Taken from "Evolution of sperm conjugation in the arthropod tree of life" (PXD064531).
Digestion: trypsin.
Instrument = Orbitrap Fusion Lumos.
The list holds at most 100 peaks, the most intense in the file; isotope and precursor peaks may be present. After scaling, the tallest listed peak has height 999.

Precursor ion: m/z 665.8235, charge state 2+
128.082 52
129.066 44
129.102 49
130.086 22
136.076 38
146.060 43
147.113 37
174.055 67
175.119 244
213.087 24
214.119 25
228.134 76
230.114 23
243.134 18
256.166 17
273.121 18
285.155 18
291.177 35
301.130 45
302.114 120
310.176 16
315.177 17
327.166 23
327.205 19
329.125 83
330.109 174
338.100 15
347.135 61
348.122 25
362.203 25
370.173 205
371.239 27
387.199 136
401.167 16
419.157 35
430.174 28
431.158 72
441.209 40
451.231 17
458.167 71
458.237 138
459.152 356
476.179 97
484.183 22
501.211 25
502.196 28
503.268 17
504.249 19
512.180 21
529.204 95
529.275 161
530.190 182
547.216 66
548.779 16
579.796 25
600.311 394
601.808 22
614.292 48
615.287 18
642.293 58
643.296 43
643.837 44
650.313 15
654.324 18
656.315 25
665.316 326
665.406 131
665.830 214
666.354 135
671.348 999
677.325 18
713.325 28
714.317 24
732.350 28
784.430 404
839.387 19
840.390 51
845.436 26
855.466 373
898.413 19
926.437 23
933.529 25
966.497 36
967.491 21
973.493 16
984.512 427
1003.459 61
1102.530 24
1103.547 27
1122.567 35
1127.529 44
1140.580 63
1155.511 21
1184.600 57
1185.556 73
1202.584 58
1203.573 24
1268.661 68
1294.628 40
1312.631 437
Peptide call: QW(diox)EAIAAAAPDR - 90%
Formula: C57H87N17O20; Calculated mass: 1329.6313 Da; Mass error: +0.8 ppm; Matched intensity: 62%; Bond coverage: 10 of 11; Precursor neutral mass: 1329.632 Da; Order not shown by the fragments: P10-D11
What each peak is: 175.119 y1, 213.087 internal-PD, 214.119 internal-AAA, 256.166 internal-AIA, 273.121 y2-NH3, 285.155 internal-AAAA, 327.205 internal-AIAA, 329.125 b2-H2O, 330.109 b2-NH3, 347.135 b2, 348.122 internal-W(diox)E, 370.173 y3-NH3, 387.199 y3, 419.157 internal-W(diox)EA, 441.209 y4-NH3, 458.167 b3-H2O, 458.237 y4, 459.152 b3-NH3, 476.179 b3, 529.204 b4-H2O, 529.275 y5, 530.190 b4-NH3, 547.216 b4, 600.311 y6, 642.293 b5-H2O, 643.296 b5-H2O 13C, 654.324 y7-NH3, 671.348 y7, 713.325 b6-H2O, 784.430 y8, 855.466 y9, 926.437 b9-H2O, 966.497 y10-H2O, 984.512 y10, 1185.556 y11-NH3, 1202.584 y11